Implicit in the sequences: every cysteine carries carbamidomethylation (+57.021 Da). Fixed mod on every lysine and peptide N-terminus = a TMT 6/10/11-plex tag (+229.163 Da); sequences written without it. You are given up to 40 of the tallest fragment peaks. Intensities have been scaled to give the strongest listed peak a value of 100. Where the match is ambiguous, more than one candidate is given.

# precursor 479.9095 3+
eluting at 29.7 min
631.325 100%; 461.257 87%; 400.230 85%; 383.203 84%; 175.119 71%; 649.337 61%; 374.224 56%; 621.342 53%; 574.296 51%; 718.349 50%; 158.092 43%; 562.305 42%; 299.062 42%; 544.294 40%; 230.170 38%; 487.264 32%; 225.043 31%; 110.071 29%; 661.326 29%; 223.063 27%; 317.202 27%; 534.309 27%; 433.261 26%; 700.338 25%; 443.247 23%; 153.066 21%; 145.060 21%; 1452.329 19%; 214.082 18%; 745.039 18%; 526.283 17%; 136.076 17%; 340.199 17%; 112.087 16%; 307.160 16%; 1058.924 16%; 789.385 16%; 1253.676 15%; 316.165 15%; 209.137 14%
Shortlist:
- SGSTSAGSSSPGAR (prob. 99%)
Calculated monoisotopic mass: 1436.7058 Da; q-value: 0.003; Organism: Homo sapiens; Cleavage: one end was not made by the enzyme; Order not shown by the fragments: P11-A13
Explained peaks:
R-17 immonium	112.09
int(GS)	145.06
y(1)-17	158.09
y(1)	175.12
cleaved tag	230.17
b(1)	317.20
b(2)	374.22
y(4)-17	383.20
y(4)	400.23
a(3)	433.26
b(3)-18	443.25
b(3)	461.26
y(5)	487.26
a(4)	534.31
b(4)-18	544.29
b(4)	562.31
y(6)	574.30
a(5)	621.34
b(5)-18	631.33
b(5)	649.34
y(7)	661.33
y(8)-18	700.34
y(8)	718.35
y(9)	789.39

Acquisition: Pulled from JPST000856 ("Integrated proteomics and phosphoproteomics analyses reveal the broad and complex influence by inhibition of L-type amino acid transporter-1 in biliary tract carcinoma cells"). Species: Homo sapiens. The proteins had been digested by trypsin. The peptides were measured on Q Exactive.